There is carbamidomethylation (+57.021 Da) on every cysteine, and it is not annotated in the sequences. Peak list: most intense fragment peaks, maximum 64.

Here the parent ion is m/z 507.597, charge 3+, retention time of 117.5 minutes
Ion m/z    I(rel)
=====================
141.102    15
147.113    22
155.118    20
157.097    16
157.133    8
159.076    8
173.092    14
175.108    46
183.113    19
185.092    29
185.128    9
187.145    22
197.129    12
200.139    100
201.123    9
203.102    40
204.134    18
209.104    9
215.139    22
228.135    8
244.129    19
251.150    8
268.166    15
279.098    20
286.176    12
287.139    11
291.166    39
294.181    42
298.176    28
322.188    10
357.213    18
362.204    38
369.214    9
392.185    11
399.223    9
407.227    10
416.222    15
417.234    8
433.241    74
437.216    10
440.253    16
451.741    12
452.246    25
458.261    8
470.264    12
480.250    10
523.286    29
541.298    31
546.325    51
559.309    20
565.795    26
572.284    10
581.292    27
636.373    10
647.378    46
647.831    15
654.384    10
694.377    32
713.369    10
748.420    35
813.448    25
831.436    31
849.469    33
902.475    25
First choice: NIYDIAHLTGEFK
Confidence: 0.99
Modifications: none | Theoretical neutral mass: 1519.7671 Da | Backbone bonds with an ion: 9 of 12 | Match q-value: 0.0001 | Protein: Orotate phosphoribosyltransferase (pyrE, A0A1Z3NAU7) | Location: 17-29 | Species: Bdellovibrio bacteriovorus | Observed mass: 1519.769 Da | Residues whose order the peaks leave open: N1-I2, D4-I5, G10-E11
What each peak is:
147.113	y(1)
200.139	a(2)
228.135	b(2)
294.181	y(2)
322.188	int IAH
392.185	int IYD
416.222	y(7)++
437.216	int DIAH
451.741	y(8)++
480.250	y(4)
565.795	y(10)++
581.292	y(5)
694.377	y(6)
831.436	y(7)
902.475	y(8)
Probable second peptide in the scan: TTLTAAITTTLAASGK, 3+, precursor 507.62. Ions: b(2) 203.102, y(2) 204.134, y(3) 291.166, y(4) 362.204, b(4) 417.234, y(5) 433.241, y(6) 546.325, b(6) 559.309, y(7) 647.378, y(8) 748.420, y(9) 849.469

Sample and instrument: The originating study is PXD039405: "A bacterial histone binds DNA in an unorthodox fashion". Sample conditions: organism: Bdellovibrio bacteriovorus; material: cells; extract: whole cell extract; method: Q Exactive, HCD, 120 min gradient. Protein cleavage by trypsin. Note that fragmentation was by HCD.